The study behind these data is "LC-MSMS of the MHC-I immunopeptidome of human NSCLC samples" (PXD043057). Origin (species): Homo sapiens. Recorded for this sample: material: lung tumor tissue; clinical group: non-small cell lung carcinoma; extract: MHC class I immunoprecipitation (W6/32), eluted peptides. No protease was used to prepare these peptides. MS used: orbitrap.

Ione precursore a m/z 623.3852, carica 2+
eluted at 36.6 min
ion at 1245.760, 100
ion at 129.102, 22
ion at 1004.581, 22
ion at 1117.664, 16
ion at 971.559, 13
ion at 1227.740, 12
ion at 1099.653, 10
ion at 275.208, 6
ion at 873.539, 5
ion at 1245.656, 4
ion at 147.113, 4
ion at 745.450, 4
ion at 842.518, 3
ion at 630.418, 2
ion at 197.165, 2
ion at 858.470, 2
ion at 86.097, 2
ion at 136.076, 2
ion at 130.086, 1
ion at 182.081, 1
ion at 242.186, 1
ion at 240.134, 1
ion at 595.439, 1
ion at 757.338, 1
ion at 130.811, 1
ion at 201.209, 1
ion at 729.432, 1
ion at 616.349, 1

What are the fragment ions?
147.113: y1 +K, 275.208: y2 +K, 630.418: y5 +ILE, 745.450: y6 +D, 873.539: y7 +K, 1004.581: y8 +M, 1117.664: y9 +I, 242.186: b2 +KI, 616.349: b5 +MKD, 729.432: b6 +I, 842.518: b7 +L, 971.559: b8 +E, 1099.653: b9 +K, 129.102: y1-H2O, 130.086: y1-NH3, 1245.760: prec, 86.097: immonium L/I

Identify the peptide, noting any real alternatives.
KIMKDILEKK
Match confidence: 0.99
Runners-up: none found